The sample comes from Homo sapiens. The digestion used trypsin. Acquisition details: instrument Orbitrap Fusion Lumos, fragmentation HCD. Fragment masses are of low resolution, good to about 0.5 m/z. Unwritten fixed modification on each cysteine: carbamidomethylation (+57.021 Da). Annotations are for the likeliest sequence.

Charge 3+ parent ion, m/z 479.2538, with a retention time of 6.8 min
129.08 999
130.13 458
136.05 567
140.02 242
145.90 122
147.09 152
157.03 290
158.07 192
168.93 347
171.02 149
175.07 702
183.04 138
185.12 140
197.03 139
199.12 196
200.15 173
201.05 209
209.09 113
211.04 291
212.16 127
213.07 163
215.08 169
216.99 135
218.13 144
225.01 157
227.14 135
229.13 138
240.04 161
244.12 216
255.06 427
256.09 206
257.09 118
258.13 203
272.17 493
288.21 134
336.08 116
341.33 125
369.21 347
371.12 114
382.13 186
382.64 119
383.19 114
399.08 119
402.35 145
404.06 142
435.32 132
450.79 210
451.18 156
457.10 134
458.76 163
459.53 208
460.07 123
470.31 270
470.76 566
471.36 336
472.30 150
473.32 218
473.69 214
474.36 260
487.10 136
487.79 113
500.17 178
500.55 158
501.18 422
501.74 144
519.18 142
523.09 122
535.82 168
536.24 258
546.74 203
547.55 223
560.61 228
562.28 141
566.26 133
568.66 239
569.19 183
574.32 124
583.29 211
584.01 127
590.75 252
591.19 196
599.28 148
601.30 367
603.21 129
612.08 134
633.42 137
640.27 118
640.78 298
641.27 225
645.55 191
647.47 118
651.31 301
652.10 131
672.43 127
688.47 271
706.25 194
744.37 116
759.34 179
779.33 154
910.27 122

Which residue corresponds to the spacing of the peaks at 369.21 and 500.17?
The two peaks differ by 130.96; this matches methionine (M), residue mass 131.04.

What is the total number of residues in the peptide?
11 residues.

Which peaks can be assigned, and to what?
y1 +R at 175.07 | y2 +P at 272.17 | y4 +TY at 536.24 | y5 +D at 651.31 | y9 2+ at 590.75 | y10 2+ +V at 640.27 | b3 +RVI at 369.21 | b3 2+ at 185.12 | b4 +M at 500.17 | b7 2+ +ERD at 450.79 | b8 2+ +T at 501.18 | y1-H2O at 157.03 | y4-NH3 at 519.18 | a1 at 129.08 | imm(Y) at 136.05

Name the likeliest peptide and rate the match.
1. RVIMERDTYPR (99%)